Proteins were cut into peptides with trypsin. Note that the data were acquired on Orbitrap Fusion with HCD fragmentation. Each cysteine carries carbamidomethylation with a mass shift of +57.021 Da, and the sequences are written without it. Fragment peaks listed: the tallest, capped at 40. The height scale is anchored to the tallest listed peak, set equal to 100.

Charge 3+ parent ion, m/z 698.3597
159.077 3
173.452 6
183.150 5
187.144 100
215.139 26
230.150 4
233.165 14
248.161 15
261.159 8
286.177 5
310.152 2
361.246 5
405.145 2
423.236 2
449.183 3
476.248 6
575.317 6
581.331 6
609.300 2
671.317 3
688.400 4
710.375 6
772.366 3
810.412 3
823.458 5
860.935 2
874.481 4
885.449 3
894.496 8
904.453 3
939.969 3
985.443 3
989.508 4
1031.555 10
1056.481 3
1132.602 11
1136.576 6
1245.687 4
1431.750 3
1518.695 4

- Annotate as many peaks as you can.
  248.161: y2
361.246: y3
581.331: y5
710.375: y6
823.458: y7
894.496: y8
1031.555: y9
1132.602: y10
1245.687: y11
1431.750: y13
810.412: y15(2+)
860.935: y16(2+)
904.453: y17(2+)
939.969: y18(2+)
215.139: b2
286.177: b3
230.150: y2-H2O
187.144: a2
159.077: internal AS
310.152: internal THA
405.145: internal TGMD
423.236: internal ALTH

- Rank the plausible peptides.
  TIASTGMDALTHAIEGYITK
Certainty: 99%

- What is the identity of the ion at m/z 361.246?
  m/z 361.246 is labelled y3, which refers to the last 3 residues (ITK), charge 1+.

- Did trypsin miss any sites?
  No site was missed.

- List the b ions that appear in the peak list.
  b2 and b3.